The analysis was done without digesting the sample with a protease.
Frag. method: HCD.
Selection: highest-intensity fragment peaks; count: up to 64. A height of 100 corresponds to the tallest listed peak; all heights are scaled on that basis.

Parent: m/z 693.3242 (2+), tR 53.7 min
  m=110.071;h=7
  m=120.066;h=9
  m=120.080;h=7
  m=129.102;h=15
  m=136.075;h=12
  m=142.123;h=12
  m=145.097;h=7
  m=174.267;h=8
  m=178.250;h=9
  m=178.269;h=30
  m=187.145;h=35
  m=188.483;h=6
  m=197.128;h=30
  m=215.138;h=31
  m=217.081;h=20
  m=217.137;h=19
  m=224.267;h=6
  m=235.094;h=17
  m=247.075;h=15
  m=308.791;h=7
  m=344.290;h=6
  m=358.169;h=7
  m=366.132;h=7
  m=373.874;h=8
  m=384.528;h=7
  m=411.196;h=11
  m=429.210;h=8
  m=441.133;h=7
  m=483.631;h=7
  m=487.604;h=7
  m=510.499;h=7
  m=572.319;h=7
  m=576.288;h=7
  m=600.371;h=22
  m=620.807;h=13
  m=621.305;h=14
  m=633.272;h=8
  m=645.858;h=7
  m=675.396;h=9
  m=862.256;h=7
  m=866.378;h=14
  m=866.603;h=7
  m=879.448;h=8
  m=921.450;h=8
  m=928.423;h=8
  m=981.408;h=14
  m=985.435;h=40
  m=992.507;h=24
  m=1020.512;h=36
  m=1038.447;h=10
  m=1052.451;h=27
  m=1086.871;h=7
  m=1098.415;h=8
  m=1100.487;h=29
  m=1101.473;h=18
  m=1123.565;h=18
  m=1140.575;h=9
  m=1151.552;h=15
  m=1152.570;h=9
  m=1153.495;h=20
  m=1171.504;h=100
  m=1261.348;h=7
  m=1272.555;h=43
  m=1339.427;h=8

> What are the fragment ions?
- y(1)+, 120.066
- imm. Y, 136.075
- a(2)+, 187.145
- b(2)-H2O+, 197.128
- b(2)+, 215.138
- y(2)-H2O+, 217.081
- y(2)+, 235.094
- int. MD, 247.075
- y(3)+, 366.132
- b(11)++, 576.288
- b(9)+, 921.450
- y(8)+, 928.423
- y(9)+, 985.435
- b(10)+, 1020.512
- y(10)+, 1100.487
- a(11)+, 1123.565
- b(11)+, 1151.552
- y(11)-H2O+, 1153.495
- y(11)+, 1171.504
- y(12)+, 1272.555

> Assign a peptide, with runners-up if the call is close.
ITADGSRYGVMDT
ID confidence: 0.99
Runners-up: none

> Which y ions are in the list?
y1, y2, y3, y8, y9, y10, y11 and y12.